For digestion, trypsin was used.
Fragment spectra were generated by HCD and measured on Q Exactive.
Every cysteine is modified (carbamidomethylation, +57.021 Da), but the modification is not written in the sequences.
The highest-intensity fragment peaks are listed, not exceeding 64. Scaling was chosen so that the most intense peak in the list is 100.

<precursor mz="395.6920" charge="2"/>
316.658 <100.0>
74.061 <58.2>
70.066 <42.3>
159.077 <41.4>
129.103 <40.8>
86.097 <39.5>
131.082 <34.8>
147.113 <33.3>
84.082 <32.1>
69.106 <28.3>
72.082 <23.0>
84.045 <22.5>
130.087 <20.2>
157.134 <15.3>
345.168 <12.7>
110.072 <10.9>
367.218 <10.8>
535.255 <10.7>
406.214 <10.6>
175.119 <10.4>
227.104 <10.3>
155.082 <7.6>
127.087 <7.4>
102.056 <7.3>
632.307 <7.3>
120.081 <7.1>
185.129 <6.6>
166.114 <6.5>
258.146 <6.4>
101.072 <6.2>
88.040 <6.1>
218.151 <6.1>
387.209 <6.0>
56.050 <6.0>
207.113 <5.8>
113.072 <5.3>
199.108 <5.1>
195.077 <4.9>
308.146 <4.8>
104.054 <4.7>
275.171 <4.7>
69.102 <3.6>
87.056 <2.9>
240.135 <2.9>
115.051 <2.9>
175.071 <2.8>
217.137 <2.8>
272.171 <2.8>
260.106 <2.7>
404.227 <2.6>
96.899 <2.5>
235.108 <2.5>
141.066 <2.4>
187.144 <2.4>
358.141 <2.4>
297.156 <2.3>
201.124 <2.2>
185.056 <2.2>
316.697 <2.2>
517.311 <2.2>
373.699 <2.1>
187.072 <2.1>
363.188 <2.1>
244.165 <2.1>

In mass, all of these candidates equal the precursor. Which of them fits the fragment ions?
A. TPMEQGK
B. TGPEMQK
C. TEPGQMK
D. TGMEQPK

Choose B, TGPEMQK. Looking at matched b and y ions, we get 3 for A, 8 for B, 3 for C and 6 for D.

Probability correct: 99%
Interpreted peaks:
316.658	y5^2+
74.061	a1
70.066	P immonium
159.077	b2
129.103	y1-18
131.082	a2
147.113	y1
84.082	K-17 immonium
84.045	E-18 immonium
130.087	y1-17
345.168	y6^2+
535.255	y4
406.214	y3
227.104	internal-PE
155.082	internal-GP
127.087	internal-GP-28
102.056	E immonium
632.307	y5
258.146	y2-17
101.072	Q immonium
199.108	internal-PE-28
308.146	y5-17^2+
104.054	M immonium
275.171	y2
260.106	internal-MQ
141.066	b2-18
358.141	internal-PEM